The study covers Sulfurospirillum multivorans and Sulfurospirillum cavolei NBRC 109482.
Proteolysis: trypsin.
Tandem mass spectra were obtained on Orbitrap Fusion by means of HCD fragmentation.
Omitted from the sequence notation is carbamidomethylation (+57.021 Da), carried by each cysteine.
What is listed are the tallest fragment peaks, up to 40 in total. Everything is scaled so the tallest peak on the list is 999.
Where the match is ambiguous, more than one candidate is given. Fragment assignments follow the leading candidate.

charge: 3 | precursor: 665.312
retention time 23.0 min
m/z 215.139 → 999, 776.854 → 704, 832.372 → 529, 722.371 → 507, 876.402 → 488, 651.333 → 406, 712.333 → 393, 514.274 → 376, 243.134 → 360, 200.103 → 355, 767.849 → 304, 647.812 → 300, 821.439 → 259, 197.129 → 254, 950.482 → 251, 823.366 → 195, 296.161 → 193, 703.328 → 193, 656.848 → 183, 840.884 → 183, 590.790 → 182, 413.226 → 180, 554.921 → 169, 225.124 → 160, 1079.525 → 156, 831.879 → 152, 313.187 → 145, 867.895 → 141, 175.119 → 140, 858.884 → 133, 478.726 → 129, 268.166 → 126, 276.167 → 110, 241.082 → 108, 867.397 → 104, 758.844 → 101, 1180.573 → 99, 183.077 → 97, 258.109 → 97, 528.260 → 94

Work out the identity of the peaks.
175.119 [y1], 276.167 [y2], 413.226 [y3], 514.274 [y4], 651.333 [y5], 722.371 [y6], 821.439 [y7], 950.482 [y8], 1079.525 [y9], 1180.573 [y10], 590.790 [y10^2+], 647.812 [y11^2+], 712.333 [y12^2+], 776.854 [y13^2+], 840.884 [y14^2+], 876.402 [y15^2+], 243.134 [b2], 703.328 [y12-18^2+], 767.849 [y13-18^2+], 831.879 [y14-18^2+], 832.372 [y14-17^2+], 867.397 [y15-18^2+], 867.895 [y15-17^2+], 225.124 [b2-18], 296.161 [b3-18], 215.139 [a2], 200.103 [internal AQ], 258.109 [internal QE], 313.187 [internal LAQ]

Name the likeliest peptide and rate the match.
ELAQEENTEEVAHTHTR
How sure: 0.99

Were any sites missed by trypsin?
Zero missed sites.